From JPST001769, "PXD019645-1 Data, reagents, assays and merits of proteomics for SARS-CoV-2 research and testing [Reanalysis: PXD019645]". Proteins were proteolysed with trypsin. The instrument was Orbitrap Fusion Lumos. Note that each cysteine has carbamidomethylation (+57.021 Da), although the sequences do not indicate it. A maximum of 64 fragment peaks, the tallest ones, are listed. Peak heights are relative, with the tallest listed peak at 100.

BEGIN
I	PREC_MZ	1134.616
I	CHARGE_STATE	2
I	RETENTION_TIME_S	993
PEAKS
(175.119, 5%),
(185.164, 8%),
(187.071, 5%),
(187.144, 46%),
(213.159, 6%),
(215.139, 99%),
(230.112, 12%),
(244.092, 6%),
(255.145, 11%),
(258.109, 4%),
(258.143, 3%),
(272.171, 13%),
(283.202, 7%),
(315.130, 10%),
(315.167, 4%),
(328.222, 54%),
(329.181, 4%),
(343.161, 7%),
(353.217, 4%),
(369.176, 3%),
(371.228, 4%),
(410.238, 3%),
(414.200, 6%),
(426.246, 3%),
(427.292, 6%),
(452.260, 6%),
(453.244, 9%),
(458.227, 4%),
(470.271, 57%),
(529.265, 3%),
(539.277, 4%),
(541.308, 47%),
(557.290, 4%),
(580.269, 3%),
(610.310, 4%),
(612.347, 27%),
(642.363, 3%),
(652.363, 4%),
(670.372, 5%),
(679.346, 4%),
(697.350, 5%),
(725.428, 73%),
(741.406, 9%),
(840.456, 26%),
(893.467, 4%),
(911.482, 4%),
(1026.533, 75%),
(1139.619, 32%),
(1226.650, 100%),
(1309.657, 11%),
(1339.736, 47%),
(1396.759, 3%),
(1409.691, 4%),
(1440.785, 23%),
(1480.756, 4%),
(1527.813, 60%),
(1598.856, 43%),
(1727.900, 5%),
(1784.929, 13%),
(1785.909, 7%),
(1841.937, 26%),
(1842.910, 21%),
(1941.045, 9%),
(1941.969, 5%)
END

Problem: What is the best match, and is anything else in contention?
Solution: TLIVGGEASTLSIWDLAAPTPR (confidence 99%)

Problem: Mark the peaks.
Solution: 1226.65: y11, 215.14: b2, 1026.53: y9, 725.43: y7, 1527.81: y14, 470.27: y4, 328.22: b3, 541.31: y5, 1339.74: y12, 187.14: a2, 1598.86: y15, 1139.62: y10, 612.35: y6, 840.46: y8, 1841.94: y18, 1440.79: y13, 1784.93: y17, 272.17: y2, 255.15: y2-NH3, 315.13: int GGEA, 453.24: y4-NH3, 741.41: b8, 185.16: int IV-CO, 343.16: int VGGE, 213.16: int IV, 452.26: y4-H2O, 427.29: b4, 244.09: int GGE, 670.37: b7, 175.12: y1, 187.07: int GE, 258.11: int GEA, 911.48: b10-H2O, 353.22: int LAAP, 652.36: b7-H2O